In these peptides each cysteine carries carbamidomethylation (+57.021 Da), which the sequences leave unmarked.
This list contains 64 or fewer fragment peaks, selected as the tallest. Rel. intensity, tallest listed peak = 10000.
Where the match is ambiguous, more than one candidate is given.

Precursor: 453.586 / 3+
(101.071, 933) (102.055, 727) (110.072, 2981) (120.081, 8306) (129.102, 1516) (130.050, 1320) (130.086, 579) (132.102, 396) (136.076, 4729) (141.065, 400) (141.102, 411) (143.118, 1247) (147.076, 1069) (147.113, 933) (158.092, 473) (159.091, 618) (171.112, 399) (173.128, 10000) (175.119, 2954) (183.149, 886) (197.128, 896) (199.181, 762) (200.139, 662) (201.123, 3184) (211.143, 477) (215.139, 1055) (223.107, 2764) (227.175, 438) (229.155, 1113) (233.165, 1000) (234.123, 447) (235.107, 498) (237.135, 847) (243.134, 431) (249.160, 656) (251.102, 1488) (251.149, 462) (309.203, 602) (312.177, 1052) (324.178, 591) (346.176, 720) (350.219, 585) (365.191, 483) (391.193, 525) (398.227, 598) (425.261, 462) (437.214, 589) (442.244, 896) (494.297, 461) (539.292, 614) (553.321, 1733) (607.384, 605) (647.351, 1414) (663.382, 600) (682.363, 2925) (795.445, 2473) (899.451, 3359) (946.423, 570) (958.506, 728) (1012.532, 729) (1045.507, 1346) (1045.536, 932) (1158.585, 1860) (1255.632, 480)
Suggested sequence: SLISYLEQIHR
Estimated probability: 99%
Theoretical neutral mass: 1357.7354 Da; Intensity explained: 51%; Bonds covered: 9 of 10; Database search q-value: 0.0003; Source protein: Carboxypeptidase E (Cpe, Q00493); Protein's organism: Mus musculus; Measured neutral mass: 1357.736 Da; Stretches of unproven order: S1-L2
Explained peaks:
(101.071, 933) [imm. Q] (102.055, 727) [imm. E] (110.072, 2981) [imm. H] (120.081, 8306) [unassigned] (129.102, 1516) [unassigned] (130.050, 1320) [unassigned] (130.086, 579) [unassigned] (132.102, 396) [unassigned] (136.076, 4729) [imm. Y] (141.065, 400) [unassigned] (141.102, 411) [unassigned] (143.118, 1247) [unassigned] (147.076, 1069) [unassigned] (147.113, 933) [unassigned] (158.092, 473) [y1-NH3] (159.091, 618) [unassigned] (171.112, 399) [unassigned] (173.128, 10000) [a2] (175.119, 2954) [y1] (183.149, 886) [unassigned] (197.128, 896) [unassigned] (199.181, 762) [internal LI-CO] (200.139, 662) [unassigned] (201.123, 3184) [b2] (211.143, 477) [unassigned] (215.139, 1055) [internal LE-CO] (223.107, 2764) [internal SY-CO] (227.175, 438) [internal LI] (229.155, 1113) [unassigned] (233.165, 1000) [unassigned] (234.123, 447) [unassigned] (235.107, 498) [unassigned] (237.135, 847) [unassigned] (243.134, 431) [internal LE] (249.160, 656) [unassigned] (251.102, 1488) [internal SY] (251.149, 462) [internal IH] (309.203, 602) [unassigned] (312.177, 1052) [y2] (324.178, 591) [unassigned] (346.176, 720) [unassigned] (350.219, 585) [unassigned] (365.191, 483) [unassigned] (391.193, 525) [unassigned] (398.227, 598) [y6^2+] (425.261, 462) [y3] (437.214, 589) [unassigned] (442.244, 896) [unassigned] (494.297, 461) [unassigned] (539.292, 614) [unassigned] (553.321, 1733) [y4] (607.384, 605) [unassigned] (647.351, 1414) [unassigned] (663.382, 600) [unassigned] (682.363, 2925) [y5] (795.445, 2473) [y6] (899.451, 3359) [unassigned] (946.423, 570) [unassigned] (958.506, 728) [y7] (1012.532, 729) [unassigned] (1045.507, 1346) [unassigned] (1045.536, 932) [y8] (1158.585, 1860) [unassigned] (1255.632, 480) [unassigned]

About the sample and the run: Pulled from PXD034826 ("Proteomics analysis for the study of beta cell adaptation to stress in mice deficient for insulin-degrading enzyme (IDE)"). Organism(s): Mus musculus. Sample details: strain: NOD; material: pancreatic islets. Proteolysis was carried out with trypsin. Recorded on timsTOF. Processing: isotope clusters collapsed and converted to charge 1; other peaks left as measured.